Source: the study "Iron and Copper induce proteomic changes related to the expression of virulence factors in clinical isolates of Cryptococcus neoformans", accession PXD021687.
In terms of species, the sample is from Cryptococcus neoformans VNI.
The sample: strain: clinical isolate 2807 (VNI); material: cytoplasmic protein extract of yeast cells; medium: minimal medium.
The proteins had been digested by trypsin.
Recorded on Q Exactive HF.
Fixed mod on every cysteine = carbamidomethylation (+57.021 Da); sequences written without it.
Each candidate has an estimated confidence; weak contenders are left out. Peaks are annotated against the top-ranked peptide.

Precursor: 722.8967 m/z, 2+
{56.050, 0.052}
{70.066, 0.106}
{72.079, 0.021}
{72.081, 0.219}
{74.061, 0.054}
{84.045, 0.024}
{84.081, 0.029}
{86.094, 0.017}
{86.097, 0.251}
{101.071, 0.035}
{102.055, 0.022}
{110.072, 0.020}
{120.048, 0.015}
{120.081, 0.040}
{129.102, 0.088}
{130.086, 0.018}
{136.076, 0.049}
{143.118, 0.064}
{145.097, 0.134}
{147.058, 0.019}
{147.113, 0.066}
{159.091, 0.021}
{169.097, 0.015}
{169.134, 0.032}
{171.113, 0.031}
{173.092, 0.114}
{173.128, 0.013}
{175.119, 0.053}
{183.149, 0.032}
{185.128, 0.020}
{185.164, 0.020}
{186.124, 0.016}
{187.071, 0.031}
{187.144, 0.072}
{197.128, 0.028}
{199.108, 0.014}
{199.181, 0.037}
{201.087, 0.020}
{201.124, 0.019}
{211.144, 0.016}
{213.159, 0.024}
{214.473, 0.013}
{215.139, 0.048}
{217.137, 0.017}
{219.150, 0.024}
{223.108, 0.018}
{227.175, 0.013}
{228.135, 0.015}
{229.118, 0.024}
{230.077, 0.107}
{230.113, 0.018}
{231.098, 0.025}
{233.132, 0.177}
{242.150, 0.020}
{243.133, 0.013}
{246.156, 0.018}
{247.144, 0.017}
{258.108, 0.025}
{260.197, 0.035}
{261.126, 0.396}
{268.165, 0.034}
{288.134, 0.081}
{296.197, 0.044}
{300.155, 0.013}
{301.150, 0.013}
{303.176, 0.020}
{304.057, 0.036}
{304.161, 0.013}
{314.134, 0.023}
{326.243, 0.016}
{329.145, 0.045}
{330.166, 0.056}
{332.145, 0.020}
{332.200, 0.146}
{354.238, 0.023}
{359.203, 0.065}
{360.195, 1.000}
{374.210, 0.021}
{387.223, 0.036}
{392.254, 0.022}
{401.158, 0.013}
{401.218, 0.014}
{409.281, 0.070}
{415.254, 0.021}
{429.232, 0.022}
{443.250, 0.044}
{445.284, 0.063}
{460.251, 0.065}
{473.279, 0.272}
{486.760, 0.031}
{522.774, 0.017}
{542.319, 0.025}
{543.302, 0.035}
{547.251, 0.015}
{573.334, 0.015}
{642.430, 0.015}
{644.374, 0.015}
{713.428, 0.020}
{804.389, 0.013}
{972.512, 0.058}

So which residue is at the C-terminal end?
The residue is arginine (R).

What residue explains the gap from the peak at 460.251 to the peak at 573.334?
The residue matching the gap of 113.083 is leucine or isoleucine (L/I), residue mass 113.084.

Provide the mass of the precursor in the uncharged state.
The m/z less the proton mass (1.00728), all multiplied by 2, is 1443.779 Da.

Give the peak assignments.
immonium P 70.066
immonium V 72.081
immonium T 74.061
immonium L/I 86.097
a1 120.048
internal TP-CO 171.113
y1 175.119
internal LP-CO 183.149
internal AI 185.128
internal LV-CO 185.164
internal IT-CO 187.144
b2-CH4SO 197.128
internal TP 199.108
internal LP 211.144
internal LV 213.159
internal IT 215.139
a2 233.132
b2 261.126
internal LPG 268.165
b3-CH4SO 296.197
internal LVL 326.243
internal PGSS 329.145
a3 332.200
y3 359.203
b3 360.195
b4-CH4SO 409.281
a4 445.284
y4 460.251
b4 473.279
y10 2+ 486.760
y11 2+ 543.302
y5 573.334
y6 644.374
y10 972.512

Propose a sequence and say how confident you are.
M(+15.99)LVLPGSSAITPSR (prob. 0.99)

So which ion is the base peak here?
The signal at m/z 360.195 is annotated b3: the first 3 residues (MLV), charge 1+.

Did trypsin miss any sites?
No.

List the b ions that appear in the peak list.
b2, b3 and b4.

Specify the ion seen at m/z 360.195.
m/z 360.195: b3, the first 3 residues (MLV), charge 1+.